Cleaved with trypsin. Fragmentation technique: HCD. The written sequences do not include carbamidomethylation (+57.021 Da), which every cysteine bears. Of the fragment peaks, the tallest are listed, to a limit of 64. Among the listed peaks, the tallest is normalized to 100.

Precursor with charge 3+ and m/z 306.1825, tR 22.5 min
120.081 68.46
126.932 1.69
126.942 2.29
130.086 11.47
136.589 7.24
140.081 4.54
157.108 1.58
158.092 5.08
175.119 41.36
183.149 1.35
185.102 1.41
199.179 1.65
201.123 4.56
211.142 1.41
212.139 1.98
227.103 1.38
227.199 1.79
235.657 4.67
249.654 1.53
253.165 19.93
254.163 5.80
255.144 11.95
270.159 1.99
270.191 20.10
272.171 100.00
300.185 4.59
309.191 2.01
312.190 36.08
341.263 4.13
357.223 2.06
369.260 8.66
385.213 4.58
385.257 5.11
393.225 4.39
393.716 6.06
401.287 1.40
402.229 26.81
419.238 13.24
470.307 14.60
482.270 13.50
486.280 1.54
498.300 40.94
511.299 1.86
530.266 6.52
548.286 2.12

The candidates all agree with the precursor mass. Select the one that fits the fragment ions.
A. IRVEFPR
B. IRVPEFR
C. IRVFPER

Answer: A

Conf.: confident, 99%
Labelled peaks:
- y1+, 175.119
- y2+, 272.171
- y2++, 136.589
- y3+, 419.238
- y4+, 548.286
- y6++, 402.229
- b2+, 270.191
- b3+, 369.260
- b4+, 498.300
- b4++, 249.654
- y1-H2O+, 157.108
- y1-NH3+, 158.092
- y2-NH3+, 255.144
- y4-H2O+, 530.266
- y6-H2O++, 393.225
- y6-NH3++, 393.716
- b2-NH3+, 253.165
- a3+, 341.263
- a4+, 470.307
- F immonium, 120.081